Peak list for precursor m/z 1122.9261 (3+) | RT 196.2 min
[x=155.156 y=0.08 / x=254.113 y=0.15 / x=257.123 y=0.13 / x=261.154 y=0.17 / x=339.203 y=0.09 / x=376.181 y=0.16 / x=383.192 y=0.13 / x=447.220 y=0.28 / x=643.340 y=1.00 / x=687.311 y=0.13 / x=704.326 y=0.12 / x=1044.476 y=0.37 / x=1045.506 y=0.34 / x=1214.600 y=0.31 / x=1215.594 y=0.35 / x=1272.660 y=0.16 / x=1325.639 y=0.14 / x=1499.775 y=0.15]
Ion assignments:
* 257.123 = b3
* 261.154 = y2
* 376.181 = y3
* 383.192 = internal PVAD
* 447.220 = y4
* 643.340 = y6
* 687.311 = b7-NH3
* 704.326 = b7
* 1044.476 = y10
* 1045.506 = b10
* 1214.600 = y12
* 1215.594 = y12 13C
* 1272.660 = b13
* 1325.639 = y13-NH3
Suggested sequence: ANAVANYLIDAGVPSSIIVGVQGLGESQPVADNK
Reliability: highly likely
Alternatives: nothing close
Modifications: none
Elemental formula: C147H240N40O50
Calculated mass: 3365.7467 Da
Error: +2.9 ppm
Backbone bonds with an ion: 10 of 33
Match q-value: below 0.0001
From protein: Probable outer membrane protein (PA1041, Q9I4T3)
Position in protein: 159-192
Species: Pseudomonas aeruginosa
Precursor neutral mass: 3365.756 Da
Residues whose order the peaks leave open: A1-A3, V4-Y7, L8-D10, A11-V13, P14-Q22, G23-L24, G25-Q28, P29-V30, N33-K34

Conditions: Taxonomy: Pseudomonas aeruginosa PAO1. Recorded for this sample: material: cells; medium: M9 minimal medium; time: 16 h (mid-log phase). Digestion was done with trypsin. Run on Q Exactive.